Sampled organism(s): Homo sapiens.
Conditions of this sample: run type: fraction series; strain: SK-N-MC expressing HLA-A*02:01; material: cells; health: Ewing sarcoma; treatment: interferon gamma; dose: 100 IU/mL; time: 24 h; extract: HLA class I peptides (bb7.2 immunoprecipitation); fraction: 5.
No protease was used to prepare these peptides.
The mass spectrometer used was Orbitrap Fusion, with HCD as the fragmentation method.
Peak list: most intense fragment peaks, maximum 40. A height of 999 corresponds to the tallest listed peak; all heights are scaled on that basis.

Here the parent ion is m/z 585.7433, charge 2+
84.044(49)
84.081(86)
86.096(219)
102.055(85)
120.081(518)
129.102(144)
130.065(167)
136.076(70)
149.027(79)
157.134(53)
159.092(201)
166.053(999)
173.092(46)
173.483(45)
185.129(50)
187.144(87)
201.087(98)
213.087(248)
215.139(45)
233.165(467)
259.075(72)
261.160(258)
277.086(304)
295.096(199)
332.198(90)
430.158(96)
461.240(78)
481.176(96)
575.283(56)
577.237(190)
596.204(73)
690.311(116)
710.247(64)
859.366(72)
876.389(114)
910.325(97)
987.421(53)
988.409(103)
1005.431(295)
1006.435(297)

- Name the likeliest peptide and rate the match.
  FLAENDWEM(+15.99) [high]

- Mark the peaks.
  166.053: y1 | 295.096: y2 | 481.176: y3 | 596.204: y4 | 710.247: y5 | 910.325: y7 | 261.160: b2 | 332.198: b3 | 461.240: b4 | 575.283: b5 | 690.311: b6 | 876.389: b7 | 1005.431: b8 | 277.086: y2-H2O | 859.366: b7-NH3 | 987.421: b8-H2O | 988.409: b8-NH3 | 233.165: a2 | 157.134: internal-LA-CO | 173.092: internal-AE-CO | 185.129: internal-LA | 201.087: internal-AE | 430.158: internal-AEND | 84.044: E-H2O immonium | 86.096: L/I immonium | 102.055: E immonium | 120.081: F immonium | 159.092: W immonium | 1006.435: b8 isotope

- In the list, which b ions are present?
  b2, b3, b4, b5, b6, b7 and b8.

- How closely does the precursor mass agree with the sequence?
  +1.8 ppm, based on a calculated m/z of 585.7422.

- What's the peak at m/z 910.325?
  m/z 910.325 = y7; the last 7 residues (AENDWEM), charge 1+.

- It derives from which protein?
  Tyrosyl-DNA phosphodiesterase 2 (TDP2, O95551), residues 46 to 54.